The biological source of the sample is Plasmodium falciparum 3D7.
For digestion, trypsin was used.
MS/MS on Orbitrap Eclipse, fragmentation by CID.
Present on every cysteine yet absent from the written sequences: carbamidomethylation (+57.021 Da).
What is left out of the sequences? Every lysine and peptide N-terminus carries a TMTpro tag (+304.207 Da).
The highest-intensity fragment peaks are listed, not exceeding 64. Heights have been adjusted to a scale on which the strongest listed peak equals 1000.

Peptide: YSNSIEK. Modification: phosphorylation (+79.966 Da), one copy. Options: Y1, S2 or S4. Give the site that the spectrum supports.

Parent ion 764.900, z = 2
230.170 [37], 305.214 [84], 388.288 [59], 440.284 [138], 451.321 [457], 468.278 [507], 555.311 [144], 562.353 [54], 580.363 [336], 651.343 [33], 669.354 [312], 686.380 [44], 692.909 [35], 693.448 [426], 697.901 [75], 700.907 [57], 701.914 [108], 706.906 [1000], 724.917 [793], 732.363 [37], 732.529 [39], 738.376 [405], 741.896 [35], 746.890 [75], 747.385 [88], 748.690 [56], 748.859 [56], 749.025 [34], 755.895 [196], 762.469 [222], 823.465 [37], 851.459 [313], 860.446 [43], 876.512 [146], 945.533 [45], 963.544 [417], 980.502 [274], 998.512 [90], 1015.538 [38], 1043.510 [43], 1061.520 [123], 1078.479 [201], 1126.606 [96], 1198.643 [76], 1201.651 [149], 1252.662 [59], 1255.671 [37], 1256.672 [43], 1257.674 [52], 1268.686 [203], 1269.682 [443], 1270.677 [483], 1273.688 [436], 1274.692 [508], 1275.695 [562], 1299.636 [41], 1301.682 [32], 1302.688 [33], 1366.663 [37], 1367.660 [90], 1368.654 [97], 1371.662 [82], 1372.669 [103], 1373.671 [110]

What is seen for b2 at 555.311, b3 at 669.354 and y4 at 860.446 fits S4 and does not fit S2. The evidence from b1 at 468.278, b2 at 555.311 and b3 at 669.354 fits S4 and not Y1. The location is S4: YSNS(ph)IEK.

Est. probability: 99%
Peak labels:
ion	m/z
tag ion	305.214
a1	440.284
y1	451.321
b1	468.278
b2	555.311
y2-H2O	562.353
y2	580.363
b3-H2O	651.343
b3	669.354
y3	693.448
b4-H3PO4	738.376
precursor-H2O++	755.895
y4-H3PO4	762.469
b5-H3PO4	851.459
y4	860.446
y5-H3PO4	876.512
y6-H3PO4	963.544
b6-H3PO4	980.502
y6-H2O	1043.510
y6	1061.520
b6	1078.479